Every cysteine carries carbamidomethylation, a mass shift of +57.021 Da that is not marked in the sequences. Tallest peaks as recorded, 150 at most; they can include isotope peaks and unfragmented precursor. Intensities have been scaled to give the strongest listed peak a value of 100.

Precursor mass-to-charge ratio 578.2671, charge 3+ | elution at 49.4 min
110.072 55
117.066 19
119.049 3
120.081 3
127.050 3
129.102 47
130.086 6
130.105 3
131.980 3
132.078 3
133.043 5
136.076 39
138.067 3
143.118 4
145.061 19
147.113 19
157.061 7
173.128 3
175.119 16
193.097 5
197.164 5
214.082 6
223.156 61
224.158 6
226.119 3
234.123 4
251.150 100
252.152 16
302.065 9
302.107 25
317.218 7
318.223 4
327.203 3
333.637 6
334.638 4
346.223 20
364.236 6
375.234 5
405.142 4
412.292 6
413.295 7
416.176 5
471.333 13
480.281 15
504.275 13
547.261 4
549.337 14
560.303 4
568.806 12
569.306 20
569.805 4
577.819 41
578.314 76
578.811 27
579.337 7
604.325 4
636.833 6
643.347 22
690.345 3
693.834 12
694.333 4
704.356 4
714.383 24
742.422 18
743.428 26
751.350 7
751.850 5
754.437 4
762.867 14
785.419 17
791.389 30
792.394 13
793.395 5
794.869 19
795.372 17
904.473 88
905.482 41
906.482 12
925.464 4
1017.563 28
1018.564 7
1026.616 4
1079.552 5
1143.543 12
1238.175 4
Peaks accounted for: y1 147.113; y3 317.218; y4 480.281; y5 643.347; y6 714.383; y7 785.419; y11 1143.543; y13^2 693.834; y14^2 751.350; y15^2 794.869; b2 145.061; y1-H2O 129.102; y1-NH3 130.086; y11-CH4SO 1079.552; y15-CH4SO^2 762.867; b2-H2O 127.050; b3-H2O 214.082; a2 117.066; int. DDKG 416.176; immonium Y 136.076; y1-H2O 13C 130.105; y13^2 13C 694.333; y14^2 13C 751.850; y15^2 13C 795.372
Peptide candidates:
1. GSSDDKGPGM[Oxidation]AAYYGLK | 99%
Theoretical neutral mass: 1731.7774 Da | Mass error: +1.2 ppm | Bonds covered: 10 of 16 | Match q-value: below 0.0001 | Protein's organism: Liquorilactobacillus hordei | Observed mass: 1731.779 Da | Residues the ladder does not order: G1-S2, D5-K6, G7-M10, G15-L16
Likely co-fragmented peptide: HLLTADEISR, charge 2, m/z 577.81; its peaks: y1 175.119; b2 251.150; b3 364.236; y3 375.234; y4 504.275; y6 690.345; y7 791.389; y8 904.473; y9 1017.563

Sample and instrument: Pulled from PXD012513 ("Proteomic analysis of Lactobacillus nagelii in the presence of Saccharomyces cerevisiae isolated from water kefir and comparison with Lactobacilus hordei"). Sample conditions: organism: Liquorilactobacillus hordei; strain: TMW 1.1822; material: whole culture cells; treatment: none (single culture); time: 10 hour; medium: water kefir medium. Digestion of the proteins employed trypsin. Recorded with HCD fragmentation (instrument: Q Exactive HF).